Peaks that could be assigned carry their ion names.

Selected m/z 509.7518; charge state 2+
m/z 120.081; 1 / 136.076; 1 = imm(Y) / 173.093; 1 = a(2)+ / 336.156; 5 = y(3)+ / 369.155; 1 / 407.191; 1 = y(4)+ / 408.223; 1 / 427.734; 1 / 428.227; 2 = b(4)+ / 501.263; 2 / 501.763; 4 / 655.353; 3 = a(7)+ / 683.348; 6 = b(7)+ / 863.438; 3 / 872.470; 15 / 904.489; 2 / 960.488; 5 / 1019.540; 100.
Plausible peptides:
1. AEARSPAPGY | 90%
Modified residues: none
Calculated mass: 1017.4880 Da
Mass error: +1.1 ppm
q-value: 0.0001
Source protein: Zinc finger protein 668 (ZNF668, Q96K58)
Position in protein: 6-15
Organism: Homo sapiens
Neutral mass: 1017.489 Da

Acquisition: Organism(s): Homo sapiens. Sample details: material: primary tumor tissue (sigmoid colon); clinical group: colon adenocarcinoma; extract: HLA class I peptides (W6/32 immunoprecipitation). Sample preparation did not include digestion with a protease. For these measurements the instrument was Orbitrap Ascend.